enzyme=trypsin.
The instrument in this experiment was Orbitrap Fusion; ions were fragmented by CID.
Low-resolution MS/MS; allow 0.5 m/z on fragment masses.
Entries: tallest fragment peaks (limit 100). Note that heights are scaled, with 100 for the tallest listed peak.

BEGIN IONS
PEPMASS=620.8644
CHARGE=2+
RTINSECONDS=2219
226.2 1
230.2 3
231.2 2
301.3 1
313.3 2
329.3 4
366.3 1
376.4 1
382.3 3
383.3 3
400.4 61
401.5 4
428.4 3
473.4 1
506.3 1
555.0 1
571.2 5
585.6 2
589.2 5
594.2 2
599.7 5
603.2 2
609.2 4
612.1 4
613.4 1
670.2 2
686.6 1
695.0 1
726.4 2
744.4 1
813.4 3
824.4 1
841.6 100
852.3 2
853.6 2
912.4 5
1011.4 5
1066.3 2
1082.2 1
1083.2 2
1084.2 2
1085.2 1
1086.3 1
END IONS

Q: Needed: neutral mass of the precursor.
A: By the relation M = (m/z − 1.00728) × 2, M is 1239.714 Da.

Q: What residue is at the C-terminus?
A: Arginine (R).

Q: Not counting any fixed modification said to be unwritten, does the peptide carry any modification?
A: Yes, namely a TMT 6/10/11-plex tag on the N-terminus.

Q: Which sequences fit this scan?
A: [+229.1629]-VVGQLDPQR, probability 0.99

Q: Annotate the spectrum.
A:
  813.4 y(7)
  912.4 y(8)
  329.3 b(1)
  428.4 b(2)
  726.4 b(5)
  841.6 b(6)
  382.3 y(3)-H2O
  383.3 y(3)-NH3
  400.4 y(3) or a(2)
  612.1 parent-H2O^2+

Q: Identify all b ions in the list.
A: b1, b2, b5 and b6.